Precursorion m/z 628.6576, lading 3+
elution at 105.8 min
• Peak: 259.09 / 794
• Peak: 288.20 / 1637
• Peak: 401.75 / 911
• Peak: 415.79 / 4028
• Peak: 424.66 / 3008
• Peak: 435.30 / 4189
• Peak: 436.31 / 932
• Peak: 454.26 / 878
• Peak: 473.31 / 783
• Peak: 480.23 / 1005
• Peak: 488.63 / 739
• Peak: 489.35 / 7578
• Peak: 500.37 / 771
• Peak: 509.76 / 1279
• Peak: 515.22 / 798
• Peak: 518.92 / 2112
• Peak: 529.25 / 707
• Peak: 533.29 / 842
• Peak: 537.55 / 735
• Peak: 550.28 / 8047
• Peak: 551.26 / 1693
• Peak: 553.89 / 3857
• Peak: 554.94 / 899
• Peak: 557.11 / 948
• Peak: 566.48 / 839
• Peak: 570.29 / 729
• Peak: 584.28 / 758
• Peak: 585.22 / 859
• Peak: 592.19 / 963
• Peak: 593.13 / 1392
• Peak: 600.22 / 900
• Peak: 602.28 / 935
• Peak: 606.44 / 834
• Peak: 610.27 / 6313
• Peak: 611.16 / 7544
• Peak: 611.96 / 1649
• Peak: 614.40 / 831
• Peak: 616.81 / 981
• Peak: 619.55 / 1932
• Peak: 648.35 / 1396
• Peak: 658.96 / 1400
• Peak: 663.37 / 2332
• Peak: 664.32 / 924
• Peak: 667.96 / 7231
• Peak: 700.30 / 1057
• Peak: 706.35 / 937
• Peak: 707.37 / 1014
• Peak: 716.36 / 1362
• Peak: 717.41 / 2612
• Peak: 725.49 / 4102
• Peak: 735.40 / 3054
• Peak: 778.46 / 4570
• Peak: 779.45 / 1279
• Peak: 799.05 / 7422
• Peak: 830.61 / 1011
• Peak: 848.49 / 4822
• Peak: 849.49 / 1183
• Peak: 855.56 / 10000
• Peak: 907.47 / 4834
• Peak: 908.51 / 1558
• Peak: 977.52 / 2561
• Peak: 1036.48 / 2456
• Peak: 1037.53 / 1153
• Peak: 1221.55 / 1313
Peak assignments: 288.20 is y2 +LR; 435.30 is y3 +F; 550.28 is y4 +D; 663.37 is y5 +L; 778.46 is y6 +D; 907.47 is y7 +E; 454.26 is y7++; 1036.48 is y8 +E; 518.92 is y8++; 533.29 is b2 +[TMTpro]-N[Deamidated]L; 648.35 is b3 +D; 735.40 is b4 +S; 848.49 is b5 +L; 977.52 is b6 +E; 489.35 is b6++; 553.89 is b7++ +E; 1221.55 is b8 +D; 611.16 is b8++; 667.96 is b9++ +L; 725.49 is b10++ +D; 799.05 is b11++ +F; 855.56 is b12++ +L; 509.76 is y8-H2O++; 566.48 is y9-H2O++; 515.22 is b2-H2O; 717.41 is b4-H2O; 480.23 is b6-H2O++; 602.28 is b8-H2O++; 658.96 is b9-H2O++; 716.36 is b10-H2O++; 707.37 is a4; 436.31 is y3 13C; 551.26 is y4 13C; 664.32 is y5 13C; 779.45 is y6 13C; 849.49 is b5 13C; 908.51 is y7 13C; 1037.53 is y8 13C
Best hit: [TMTpro]-N[Deamidated]LDSLEEDLDFLR [good]
PTMs: a TMTpro tag on the N-terminus and deamidation on N1
Elemental formula: C76[13C]7H131N17[15N]2O30
Error: +1.3 ppm
Share of listed intensity explained: 76%
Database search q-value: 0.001
From protein: Prefoldin subunit 3 (VBP1, P61758)
Location: 154-166
Organism: Homo sapiens

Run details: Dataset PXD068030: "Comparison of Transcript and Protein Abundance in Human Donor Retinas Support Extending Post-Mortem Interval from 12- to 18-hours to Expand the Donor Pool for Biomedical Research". The sample material stems from Homo sapiens. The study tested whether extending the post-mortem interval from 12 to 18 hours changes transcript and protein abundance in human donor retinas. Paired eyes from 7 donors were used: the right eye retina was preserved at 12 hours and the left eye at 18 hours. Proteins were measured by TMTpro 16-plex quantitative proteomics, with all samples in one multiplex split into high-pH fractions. Conditions of this sample: material: retina (macular punch inferior to fovea); mixed in multiplex: post-mortem interval 12 h and 18 h, 7 donors; fraction: high pH fraction 20% acetonitrile. The proteins underwent trypsin digestion. MS instrument: Orbitrap Eclipse | fragmentation: CID. Expect fragment mass errors of up to 0.5 m/z.